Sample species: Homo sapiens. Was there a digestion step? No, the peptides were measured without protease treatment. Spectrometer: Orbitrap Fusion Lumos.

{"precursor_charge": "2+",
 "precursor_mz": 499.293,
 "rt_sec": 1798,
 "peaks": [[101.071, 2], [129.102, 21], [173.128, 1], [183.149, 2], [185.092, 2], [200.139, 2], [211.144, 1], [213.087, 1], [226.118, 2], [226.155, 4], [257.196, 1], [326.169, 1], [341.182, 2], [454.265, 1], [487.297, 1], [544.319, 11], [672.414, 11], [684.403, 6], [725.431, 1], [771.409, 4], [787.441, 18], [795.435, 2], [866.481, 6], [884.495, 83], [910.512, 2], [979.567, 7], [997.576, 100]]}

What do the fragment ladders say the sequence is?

Precursor m/z = 499.293, charge = 2+, neutral mass = 996.571 Da.

Stepping through the y ions from the C-terminus, beginning from water plus a proton (19.018):
y ion 487.297: +468.279 = a gap, left open
y ion 544.319: +57.022 = G
y ion 672.414: +128.095 = K
y ion 787.441: +115.027 = D
y ion 884.495: +97.054 = P
Beyond the last y ion, up to the whole peptide (MH+): 113.08 = L/I

b series, N-terminal end first, starting from the mass of a proton (1.007):
b2 211.144: +210.137 = possibly L/I + P
b3 326.169: +115.025 = D
b4 454.265: +128.096 = K
b ion 866.481: +412.216 = a gap, left open
What is left from the last b ion to MH+ less water: 113.09 = L/I

Between the cleavages of b 866.481 and y 487.297, by the precursor mass: 355.19 = a gap, left open

These singly charged ions give only part of the sequence: LPDKG<gap 355.19>L. Read L as L or I.

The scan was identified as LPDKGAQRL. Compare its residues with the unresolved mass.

- AQR: calculated 355.197, observed 355.19
The whole peptide comes to 996.572 Da, against 996.571 measured.

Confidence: 0.99
Explained peaks: immonium Q = 101.07, a2 = 183.15, internal PD-CO = 185.09, b2 = 211.14, internal PD = 213.09, b3 = 326.17, internal PDK = 341.18, b4 = 454.27, y4 = 487.30, y5 = 544.32, y6 = 672.41, y7 = 787.44, b8 = 866.48, y8 = 884.50, prec = 997.58